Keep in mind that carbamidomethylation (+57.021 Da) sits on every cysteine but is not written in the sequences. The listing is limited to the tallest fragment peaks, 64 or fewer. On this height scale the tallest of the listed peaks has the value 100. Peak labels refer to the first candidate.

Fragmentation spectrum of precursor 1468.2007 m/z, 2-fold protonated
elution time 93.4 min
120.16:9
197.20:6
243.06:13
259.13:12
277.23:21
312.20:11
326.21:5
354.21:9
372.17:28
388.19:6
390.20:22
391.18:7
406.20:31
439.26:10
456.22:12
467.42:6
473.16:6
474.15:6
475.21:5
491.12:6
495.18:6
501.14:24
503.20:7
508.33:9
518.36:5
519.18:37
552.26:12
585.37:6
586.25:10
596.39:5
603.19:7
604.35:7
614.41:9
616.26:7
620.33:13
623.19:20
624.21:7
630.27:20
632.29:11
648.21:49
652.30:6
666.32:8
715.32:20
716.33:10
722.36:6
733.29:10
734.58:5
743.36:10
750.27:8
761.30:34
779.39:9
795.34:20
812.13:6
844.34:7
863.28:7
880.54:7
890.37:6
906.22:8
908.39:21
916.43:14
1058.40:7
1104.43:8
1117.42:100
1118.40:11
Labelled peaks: {"120.16": "Imm-F", "243.06": "b2", "372.17": "b3-H2O", "390.20": "b3", "391.18": "b3 isotope", "491.12": "a4", "501.14": "b4-H2O", "519.18": "b4", "552.26": "y5", "623.19": "y6", "624.21": "y6 isotope", "630.27": "b5-H2O", "648.21": "b5", "722.36": "y7", "733.29": "a6", "743.36": "b6-H2O", "761.30": "b6", "890.37": "b7-H2O", "906.22": "y9", "908.39": "b7", "916.43": "y19++", "1104.43": "b9", "1117.42": "y12", "1118.40": "y12 isotope"}
Ranked matches:
1. EIFEELFPVPSAAECVPGGPSVACSSAK (0.90)
Modifications: only the fixed ones
Molecular formula: C129H199N31O43S2
Monoisotopic mass: 2934.3779 Da
Error: +3.0 ppm
Bonds covered: 12 of 27
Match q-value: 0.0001
Stretches of unproven order: E1-I2, P8-V9, P10-V16, P17-G19, P20-S21, C24-K28

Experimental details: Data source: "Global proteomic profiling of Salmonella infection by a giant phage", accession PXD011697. The sample comes from Salmonella phage SPN3US. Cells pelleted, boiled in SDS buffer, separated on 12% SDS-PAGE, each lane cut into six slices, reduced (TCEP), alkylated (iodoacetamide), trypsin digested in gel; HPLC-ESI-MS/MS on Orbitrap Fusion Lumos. Recorded for this sample: material: cells; medium: M9CA medium with glucose. Proteolysis: trypsin. Mass spectrometer: Orbitrap Fusion Lumos. Expect fragment mass errors of up to 0.5 m/z.